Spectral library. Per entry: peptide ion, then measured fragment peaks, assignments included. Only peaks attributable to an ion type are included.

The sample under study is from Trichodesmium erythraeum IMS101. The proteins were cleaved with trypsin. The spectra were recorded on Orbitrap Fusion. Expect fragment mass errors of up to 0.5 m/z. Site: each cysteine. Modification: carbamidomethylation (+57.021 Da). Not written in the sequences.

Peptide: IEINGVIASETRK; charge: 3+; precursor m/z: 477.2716
147.16	419 y(1)
215.17	383 a(2)
243.16	259 b(2)
285.21	438 y(2)-H2O
314.17	137 b(6)^2
356.19	115 b(3)
402.72	109 y(7)^2
404.26	198 y(3)
453.21	165 b(4)-NH3
533.29	124 y(4)
620.32	492 y(5)
691.38	942 y(6)
692.38	338 y(6)+i
804.44	1000 y(7)
805.43	509 y(7)+i
960.53	212 y(9)
961.56	117 y(9)+i
1074.60	206 y(10)
1075.56	129 y(10)+i
Posterior probability: 99%

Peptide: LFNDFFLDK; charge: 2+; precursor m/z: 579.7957
129.16	107 y(1)-H2O
147.08	153 y(1)
233.11	1000 a(2)
261.14	208 b(2)
262.15	461 y(2)
375.18	340 y(3) or b(3)
522.30	470 y(4)
609.21	62 a(5)
620.24	55 b(5)-NH3
637.31	67 b(5)
669.34	334 y(5)
670.33	97 y(5)+i
784.36	241 y(6) or b(6)
898.41	656 y(7)
899.38	334 y(7)+i
1045.53	231 y(8)
1046.50	168 y(8)+i
Posterior probability: 99%

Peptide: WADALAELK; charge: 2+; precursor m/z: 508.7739
147.17	408 y(1)
230.12	552 a(2)
243.09	150 y(2)-NH3
258.10	327 b(2)
260.17	918 y(2)
371.19	674 y(3)-H2O or y(7)-H2O^2
373.16	171 b(3)
389.24	314 y(3)
426.26	149 b(4)-H2O
442.20	253 y(4)-H2O
460.29	657 y(4)
461.29	252 y(4)+i
573.37	388 y(5)
574.31	137 y(5)+i
611.26	139 b(6)-NH3
644.36	541 y(6)
759.39	1000 y(7)
760.38	516 y(7)+i
830.43	823 y(8)
Posterior probability: 99%

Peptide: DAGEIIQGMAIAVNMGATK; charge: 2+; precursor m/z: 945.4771
187.12	375 b(2)
244.10	266 b(3)
345.13	229 a(4)
355.19	427 b(4)-H2O
373.12	1000 b(4)
374.15	181 b(4)+i
376.21	184 y(4)
458.25	178 a(5)
468.17	243 b(5)-H2O
486.15	444 b(5)
507.24	235 y(5)
599.27	168 b(6)
621.29	438 y(6)
720.32	244 y(7)
791.36	544 y(8)
792.40	183 y(8)+i
975.50	199 y(10)
1163.53	440 y(12)
1164.54	196 y(12)+i
Posterior probability: 99%